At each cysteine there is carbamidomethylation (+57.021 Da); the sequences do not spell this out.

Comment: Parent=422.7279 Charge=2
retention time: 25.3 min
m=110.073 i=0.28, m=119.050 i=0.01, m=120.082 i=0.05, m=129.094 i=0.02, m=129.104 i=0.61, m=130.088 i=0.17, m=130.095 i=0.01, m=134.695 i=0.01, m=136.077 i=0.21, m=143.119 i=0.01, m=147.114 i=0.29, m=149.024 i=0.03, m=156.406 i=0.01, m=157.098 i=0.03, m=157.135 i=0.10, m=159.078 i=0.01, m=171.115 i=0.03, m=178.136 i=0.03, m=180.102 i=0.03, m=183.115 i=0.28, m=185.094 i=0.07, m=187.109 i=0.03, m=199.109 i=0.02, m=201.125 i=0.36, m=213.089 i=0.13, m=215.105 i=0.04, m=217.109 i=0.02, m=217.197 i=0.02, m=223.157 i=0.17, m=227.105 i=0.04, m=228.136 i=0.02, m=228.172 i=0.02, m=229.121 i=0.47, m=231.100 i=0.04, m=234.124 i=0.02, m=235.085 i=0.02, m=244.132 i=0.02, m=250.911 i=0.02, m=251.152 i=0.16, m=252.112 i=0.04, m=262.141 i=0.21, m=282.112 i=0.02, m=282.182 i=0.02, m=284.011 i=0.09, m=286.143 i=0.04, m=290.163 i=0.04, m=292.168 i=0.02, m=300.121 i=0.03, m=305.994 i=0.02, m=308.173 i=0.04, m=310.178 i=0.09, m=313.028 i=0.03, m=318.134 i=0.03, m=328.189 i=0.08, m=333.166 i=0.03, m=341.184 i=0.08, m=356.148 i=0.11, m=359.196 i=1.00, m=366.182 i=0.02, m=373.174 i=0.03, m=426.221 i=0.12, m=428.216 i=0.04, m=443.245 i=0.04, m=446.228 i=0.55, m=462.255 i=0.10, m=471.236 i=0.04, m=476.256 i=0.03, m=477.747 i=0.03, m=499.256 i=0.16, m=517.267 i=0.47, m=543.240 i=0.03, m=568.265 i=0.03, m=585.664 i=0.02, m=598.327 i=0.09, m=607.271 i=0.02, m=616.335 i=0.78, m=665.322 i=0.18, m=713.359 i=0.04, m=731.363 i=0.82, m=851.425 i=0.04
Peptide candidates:
1. LDVASPDK (confidence 0.99)
Modified residues: none; Formula: C36H61N9O14; Theoretical neutral mass: 843.4338 Da; Precursor error: +8.8 ppm; Protein match: Lethal(3)malignant brain tumor-like protein 2 (L3MBTL2, Q969R5); Residues: 679-686; Measured neutral mass: 843.441 Da
Peaks accounted for:
129.104  y(1)-H2O
130.088  y(1)-NH3
143.119  internal VA-CO
147.114  y(1)
157.098  internal SP-CO
159.078  internal AS
171.115  internal VA
185.094  internal SP
201.125  a(2)
213.089  internal PD
215.105  y(4)-NH3 2+
229.121  b(2)
244.132  y(2)-H2O
262.141  y(2)
282.112  internal SPD-H2O
286.143  internal DVA
300.121  internal SPD
310.178  b(3)-H2O
328.189  b(3)
341.184  y(3)-H2O
359.196  y(3)
366.182  y(7) 2+
373.174  internal DVAS
428.216  y(4)-H2O
446.228  y(4)
499.256  y(5)-H2O
517.267  y(5)
598.327  y(6)-H2O
616.335  y(6)
713.359  y(7)-H2O
731.363  y(7)

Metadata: The origin of the sample is Homo sapiens. Fragmentation by HCD.